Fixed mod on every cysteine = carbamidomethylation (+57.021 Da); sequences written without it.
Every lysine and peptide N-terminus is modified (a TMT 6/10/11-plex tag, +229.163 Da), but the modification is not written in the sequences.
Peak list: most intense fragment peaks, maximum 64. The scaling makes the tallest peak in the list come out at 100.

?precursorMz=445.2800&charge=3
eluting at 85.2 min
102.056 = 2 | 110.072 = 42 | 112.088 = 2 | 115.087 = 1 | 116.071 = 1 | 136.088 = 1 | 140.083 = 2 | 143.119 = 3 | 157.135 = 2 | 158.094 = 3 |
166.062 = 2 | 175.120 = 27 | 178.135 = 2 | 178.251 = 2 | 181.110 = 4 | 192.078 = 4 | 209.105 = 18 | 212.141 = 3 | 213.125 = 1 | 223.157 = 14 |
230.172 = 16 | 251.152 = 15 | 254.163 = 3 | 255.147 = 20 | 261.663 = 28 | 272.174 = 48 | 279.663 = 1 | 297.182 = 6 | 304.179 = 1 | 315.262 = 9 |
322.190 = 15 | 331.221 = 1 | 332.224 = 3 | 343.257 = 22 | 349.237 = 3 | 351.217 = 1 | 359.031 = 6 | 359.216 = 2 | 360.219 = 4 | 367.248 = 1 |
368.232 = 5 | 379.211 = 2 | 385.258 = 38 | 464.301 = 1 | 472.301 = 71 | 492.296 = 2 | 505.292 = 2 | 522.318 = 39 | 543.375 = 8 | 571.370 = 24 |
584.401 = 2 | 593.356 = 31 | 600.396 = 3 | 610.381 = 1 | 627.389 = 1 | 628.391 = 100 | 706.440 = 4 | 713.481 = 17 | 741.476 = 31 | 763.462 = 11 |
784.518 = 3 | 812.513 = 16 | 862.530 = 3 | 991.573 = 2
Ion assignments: 175.12 (y1); 272.17 (y2); 385.26 (y3); 522.32 (y4); 261.66 (y4++); 593.36 (y5); 297.18 (y5++); 706.44 (y6); 763.46 (y7); 862.53 (y8); 991.57 (y9); 343.26 (b1); 472.30 (b2); 571.37 (b3); 628.39 (b4); 741.48 (b5); 812.51 (b6); 158.09 (y1-NH3); 254.16 (y2-H2O); 255.15 (y2-NH3); 367.25 (y3-H2O); 368.23 (y3-NH3); 505.29 (y4-NH3); 610.38 (b4-H2O); 315.26 (a1); 543.38 (a3); 600.40 (a4); 713.48 (a5); 784.52 (a6); 181.11 (internal AH-CO); 209.11 (internal AH); 223.16 (internal HL-CO); 251.15 (internal HL); 322.19 (internal LAH); 379.21 (internal GLAH); 102.06 (Imm-E); 110.07 (Imm-H); 112.09 (Imm-R-NH3); 230.17 (tag ion)
First choice: LEVGLAHLPR (high)
Theoretical neutral mass: 1332.8081 Da | Bonds covered: 9 of 9 | Protein: NERD domain protein (Dhaf_2594, B8FVB2) | Measured neutral mass: 1332.818 Da

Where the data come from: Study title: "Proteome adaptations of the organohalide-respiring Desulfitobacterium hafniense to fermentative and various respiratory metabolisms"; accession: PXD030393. Sample: Desulfitobacterium hafniense DCB-2. Enzyme used for proteolysis: trypsin. MS instrument: Orbitrap Fusion Lumos | fragmentation: HCD.